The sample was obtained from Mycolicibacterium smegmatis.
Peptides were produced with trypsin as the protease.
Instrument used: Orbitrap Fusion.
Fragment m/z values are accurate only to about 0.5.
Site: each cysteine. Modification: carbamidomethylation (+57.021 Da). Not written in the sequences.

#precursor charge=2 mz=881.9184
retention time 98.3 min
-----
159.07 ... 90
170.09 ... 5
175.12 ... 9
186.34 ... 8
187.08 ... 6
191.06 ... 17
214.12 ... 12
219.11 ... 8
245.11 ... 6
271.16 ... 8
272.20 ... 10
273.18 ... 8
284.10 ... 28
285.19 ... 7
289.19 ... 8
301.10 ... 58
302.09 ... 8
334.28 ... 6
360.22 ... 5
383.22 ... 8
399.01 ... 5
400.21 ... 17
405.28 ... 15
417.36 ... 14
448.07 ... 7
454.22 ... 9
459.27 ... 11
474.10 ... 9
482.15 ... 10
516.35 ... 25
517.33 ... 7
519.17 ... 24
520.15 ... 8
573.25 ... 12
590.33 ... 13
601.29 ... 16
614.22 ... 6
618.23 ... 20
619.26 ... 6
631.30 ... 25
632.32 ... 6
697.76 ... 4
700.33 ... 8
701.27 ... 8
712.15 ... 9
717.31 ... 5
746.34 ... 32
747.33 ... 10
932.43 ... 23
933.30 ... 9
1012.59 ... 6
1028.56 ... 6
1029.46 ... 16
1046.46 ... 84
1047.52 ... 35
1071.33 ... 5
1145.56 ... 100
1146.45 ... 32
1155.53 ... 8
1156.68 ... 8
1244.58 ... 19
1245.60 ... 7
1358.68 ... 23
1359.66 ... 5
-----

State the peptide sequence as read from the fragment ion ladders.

Charge 2+ and m/z 881.9184 put the neutral mass of the precursor at 1761.822 Da.

For the y series, read from the C-terminus and start from water plus a proton (19.018):
y1 175.12: +156.10 = R
y2 289.19: +114.07 = N
y3 417.36: +128.17 = K/Q
y4 516.35: +98.99 = V
y5 631.30: +114.95 = D
y6 746.34: +115.04 = D
y7 932.43: +186.09 = W
y8 1046.46: +114.03 = N
y9 1145.56: +99.10 = V
y10 1244.58: +99.02 = V
y11 1358.68: +114.10 = N
Last y ion to whole peptide (MH+): 404.15 = a gap that this step does not resolve

b series | from N-terminus | start H+ (1.007):
b2 219.11: +218.10 = perhaps A + F, or A + M(+15.99), or M + S (order unknown)
b3 405.28: +186.17 = W
b4 519.17: +113.89 = N
b5 618.23: +99.06 = V
b6 717.31: +99.08 = V

What the steps support is <218.10>WNVVNWDDV(K/Q)NR; they leave the rest open.

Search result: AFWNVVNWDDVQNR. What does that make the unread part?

- AF: calculated 218.106, observed 218.10
Whole peptide: calculated 1761.822 Da, measured 1761.822.

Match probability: 99%
Annotation: imm W (159.07), y1 (175.12), a2 (191.06), b2 (219.11), y2-H2O (271.16), y2-NH3 (272.20), y2 (289.19), y3-NH3 (400.21), b3 (405.28), y3 (417.36), y4 (516.35), y4 13C (517.33), b4 (519.17), b4 13C (520.15), y9 2+ (573.25), a5 (590.33), b5-NH3 (601.29), b5 (618.23), b5 13C (619.26), y5 (631.30), y5 13C (632.32), b6-NH3 (700.33), b6 (717.31), y6 (746.34), y6 13C (747.33), y7 (932.43), y7 13C (933.30), y8-H2O (1028.56), y8-NH3 (1029.46), y8 (1046.46), y8 13C (1047.52), y9 (1145.56), y9 13C (1146.45), y10 (1244.58), y10 13C (1245.60), y11 (1358.68), y11 13C (1359.66)